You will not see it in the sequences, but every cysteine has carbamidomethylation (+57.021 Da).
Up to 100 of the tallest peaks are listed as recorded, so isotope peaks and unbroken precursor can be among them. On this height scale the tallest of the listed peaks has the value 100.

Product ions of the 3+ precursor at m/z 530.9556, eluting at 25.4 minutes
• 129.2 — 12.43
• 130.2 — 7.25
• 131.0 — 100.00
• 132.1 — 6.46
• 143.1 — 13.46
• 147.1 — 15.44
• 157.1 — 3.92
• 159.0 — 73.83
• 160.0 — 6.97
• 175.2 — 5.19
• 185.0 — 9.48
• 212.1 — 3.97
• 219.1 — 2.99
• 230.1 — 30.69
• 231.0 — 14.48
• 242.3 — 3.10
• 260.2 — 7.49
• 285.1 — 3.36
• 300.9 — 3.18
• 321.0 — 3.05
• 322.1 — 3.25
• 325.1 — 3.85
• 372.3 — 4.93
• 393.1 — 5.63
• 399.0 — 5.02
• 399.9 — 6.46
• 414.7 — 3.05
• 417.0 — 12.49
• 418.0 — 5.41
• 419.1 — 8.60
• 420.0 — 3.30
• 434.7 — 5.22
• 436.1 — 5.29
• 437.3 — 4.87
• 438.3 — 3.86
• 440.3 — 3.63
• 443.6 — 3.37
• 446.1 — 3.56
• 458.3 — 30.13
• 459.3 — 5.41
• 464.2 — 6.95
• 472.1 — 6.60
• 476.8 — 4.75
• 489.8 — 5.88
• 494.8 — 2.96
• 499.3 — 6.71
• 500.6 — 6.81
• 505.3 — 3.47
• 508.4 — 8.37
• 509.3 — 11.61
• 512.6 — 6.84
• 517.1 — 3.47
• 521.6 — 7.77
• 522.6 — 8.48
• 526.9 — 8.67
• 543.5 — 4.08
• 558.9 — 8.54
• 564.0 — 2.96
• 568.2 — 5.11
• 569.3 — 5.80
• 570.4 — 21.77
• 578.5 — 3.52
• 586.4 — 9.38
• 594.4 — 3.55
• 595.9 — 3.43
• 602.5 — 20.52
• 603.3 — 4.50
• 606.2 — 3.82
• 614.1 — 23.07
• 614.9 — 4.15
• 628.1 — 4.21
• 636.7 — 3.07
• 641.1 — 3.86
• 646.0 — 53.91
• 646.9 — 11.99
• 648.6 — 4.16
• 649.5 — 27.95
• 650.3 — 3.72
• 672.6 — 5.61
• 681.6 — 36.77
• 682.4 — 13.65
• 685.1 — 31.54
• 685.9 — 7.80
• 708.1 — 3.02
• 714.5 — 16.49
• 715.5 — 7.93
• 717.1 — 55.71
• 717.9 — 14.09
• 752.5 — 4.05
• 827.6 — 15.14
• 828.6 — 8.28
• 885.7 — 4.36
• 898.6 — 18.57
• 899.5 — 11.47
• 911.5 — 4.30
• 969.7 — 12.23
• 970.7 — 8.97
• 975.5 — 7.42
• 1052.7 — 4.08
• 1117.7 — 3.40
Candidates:
1) SAAASSM[Oxidation]AALKQPTIK | 99%
Elemental formula: C67H119N19O23S; Precursor mass error: +0.2 ppm; Cleavages seen: 13 of 15; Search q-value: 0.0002; Order not fixed by the main ion series: S6-M7, P13-T14
Fragment matches:
y1-H2O: 129.2
a2: 131.0
y1: 147.1
b2: 159.0
b3-H2O: 212.1
b3: 230.1
y2: 260.2
y4-H2O: 440.3
y4: 458.3
y4 isotope: 459.3
y5: 586.4
y11 2+: 602.5
y12 2+: 646.0
y13 2+: 681.6
y6: 714.5
y6 isotope: 715.5
y14 2+: 717.1
y15 2+: 752.5
y7: 827.6
y7 isotope: 828.6
y8: 898.6
y8 isotope: 899.5
y9: 969.7
y9 isotope: 970.7

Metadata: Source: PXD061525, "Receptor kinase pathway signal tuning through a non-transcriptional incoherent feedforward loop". Sample from Arabidopsis thaliana. Sample details: treatment: mock; material: seedlings; time: 2 h treatment; extract: anti-GFP immunoprecipitate, MAKR5 gel band 60-100 kDa. The sample was digested using trypsin. The experiment used Orbitrap Fusion as its mass spectrometer. Fragment masses are of low resolution, good to about 0.5 m/z.